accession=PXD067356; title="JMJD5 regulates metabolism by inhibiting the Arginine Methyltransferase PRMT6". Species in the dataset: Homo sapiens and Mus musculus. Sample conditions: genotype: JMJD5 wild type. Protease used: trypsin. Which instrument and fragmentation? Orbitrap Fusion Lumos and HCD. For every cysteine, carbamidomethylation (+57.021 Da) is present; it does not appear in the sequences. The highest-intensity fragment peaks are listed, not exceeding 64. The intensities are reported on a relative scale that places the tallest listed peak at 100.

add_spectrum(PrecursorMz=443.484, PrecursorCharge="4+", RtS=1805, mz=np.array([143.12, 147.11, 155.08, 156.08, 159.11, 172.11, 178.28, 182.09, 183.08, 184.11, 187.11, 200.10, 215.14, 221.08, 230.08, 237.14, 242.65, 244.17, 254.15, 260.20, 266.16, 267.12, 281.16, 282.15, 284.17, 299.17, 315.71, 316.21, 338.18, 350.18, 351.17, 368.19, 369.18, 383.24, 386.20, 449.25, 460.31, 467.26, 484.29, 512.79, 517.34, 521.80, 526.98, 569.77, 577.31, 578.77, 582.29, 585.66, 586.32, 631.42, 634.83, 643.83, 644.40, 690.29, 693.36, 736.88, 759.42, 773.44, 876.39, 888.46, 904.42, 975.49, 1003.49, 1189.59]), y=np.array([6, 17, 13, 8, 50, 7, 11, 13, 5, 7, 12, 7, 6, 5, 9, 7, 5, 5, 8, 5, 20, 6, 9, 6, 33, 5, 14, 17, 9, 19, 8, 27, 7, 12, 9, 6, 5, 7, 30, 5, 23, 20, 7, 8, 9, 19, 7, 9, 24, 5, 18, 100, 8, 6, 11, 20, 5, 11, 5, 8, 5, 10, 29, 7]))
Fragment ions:
* 147.11 = y1 +K
* 284.17 = y2 +H
* 383.24 = y3 +V
* 484.29 = y4 +T
* 242.65 = y4^2
* 521.80 = y9^2
* 586.32 = y10^2 +E
* 643.83 = y11^2 +D
* 693.36 = y12^2 +V
* 736.88 = y13^2 +S
* 200.10 = b2 +QA
* 299.17 = b3 +V
* 386.20 = b4 +S
* 266.16 = y2-H2O
* 512.79 = y9-H2O^2
* 577.31 = y10-H2O^2
* 634.83 = y11-H2O^2
* 182.09 = b2-H2O
* 183.08 = b2-NH3
* 281.16 = b3-H2O
* 282.15 = b3-NH3
* 368.19 = b4-H2O
* 369.18 = b4-NH3
* 467.26 = b5-H2O
* 582.29 = b6-H2O
* 578.77 = b11-H2O^2
* 172.11 = a2
* 159.11 = VS-CO internal
* 187.11 = VS internal
* 215.14 = TI internal
* 237.14 = VH internal
* 338.18 = TVH internal
Interpretation: QAVSVDEMRGTITVHK, probability 0.99
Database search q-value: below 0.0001